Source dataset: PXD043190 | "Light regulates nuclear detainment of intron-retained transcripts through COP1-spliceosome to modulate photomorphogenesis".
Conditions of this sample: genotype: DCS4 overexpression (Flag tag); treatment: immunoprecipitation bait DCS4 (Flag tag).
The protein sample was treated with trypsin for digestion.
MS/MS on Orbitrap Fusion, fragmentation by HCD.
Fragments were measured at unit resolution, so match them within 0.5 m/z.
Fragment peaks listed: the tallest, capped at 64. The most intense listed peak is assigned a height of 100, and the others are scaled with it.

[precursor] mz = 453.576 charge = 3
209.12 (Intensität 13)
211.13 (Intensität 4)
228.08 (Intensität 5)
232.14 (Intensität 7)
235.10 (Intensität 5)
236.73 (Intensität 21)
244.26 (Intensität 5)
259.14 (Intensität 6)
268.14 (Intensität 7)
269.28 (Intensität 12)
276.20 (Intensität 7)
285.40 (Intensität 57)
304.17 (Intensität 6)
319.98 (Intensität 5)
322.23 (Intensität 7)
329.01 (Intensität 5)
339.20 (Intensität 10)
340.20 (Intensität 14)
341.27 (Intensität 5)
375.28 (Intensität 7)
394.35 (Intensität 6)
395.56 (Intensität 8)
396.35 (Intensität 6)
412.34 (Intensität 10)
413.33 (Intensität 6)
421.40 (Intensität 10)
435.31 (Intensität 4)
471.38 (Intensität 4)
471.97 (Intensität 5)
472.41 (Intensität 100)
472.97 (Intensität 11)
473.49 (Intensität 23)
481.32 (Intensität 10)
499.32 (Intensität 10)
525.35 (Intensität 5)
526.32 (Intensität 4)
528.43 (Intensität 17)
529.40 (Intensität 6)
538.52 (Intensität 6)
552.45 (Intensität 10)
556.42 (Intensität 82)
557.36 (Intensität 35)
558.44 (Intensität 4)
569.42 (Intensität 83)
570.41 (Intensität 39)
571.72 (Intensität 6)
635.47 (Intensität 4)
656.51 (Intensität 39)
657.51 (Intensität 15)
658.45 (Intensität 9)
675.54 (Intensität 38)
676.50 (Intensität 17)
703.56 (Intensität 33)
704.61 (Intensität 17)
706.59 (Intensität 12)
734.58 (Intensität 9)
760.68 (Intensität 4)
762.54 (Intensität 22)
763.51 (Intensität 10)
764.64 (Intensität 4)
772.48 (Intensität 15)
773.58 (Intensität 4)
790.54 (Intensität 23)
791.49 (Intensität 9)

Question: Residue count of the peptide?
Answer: The peptide has 13 residues.

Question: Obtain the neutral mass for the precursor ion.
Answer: The calculation (m/z − 1.00728) × 3 returns 1357.706 Da.

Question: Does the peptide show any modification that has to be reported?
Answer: The answer is no.

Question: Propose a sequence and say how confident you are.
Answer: RAPSSGFSPPVTR (prob. 99%)

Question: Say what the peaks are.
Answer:
  276.20 y2
  375.28 y3
  472.41 y4
  236.73 y4 2+
  569.42 y5
  285.40 y5 2+
  656.51 y6
  412.34 b4
  499.32 b5
  556.42 b6
  703.56 b7
  790.54 b8
  552.45 y5-NH3
  394.35 b4-H2O
  481.32 b5-H2O
  772.48 b8-H2O
  557.36 b6 isotope
  570.41 y5 isotope
  657.51 y6 isotope
  704.61 b7 isotope
  773.58 b8-H2O isotope
  791.49 b8 isotope

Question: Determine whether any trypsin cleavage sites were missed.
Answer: 1, on the C-terminal side of R1.

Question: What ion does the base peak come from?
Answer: It is y4 at m/z 472.41: the last 4 residues (PVTR), charge 1+.

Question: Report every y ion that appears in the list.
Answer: y2, y3, y4, y5 and y6.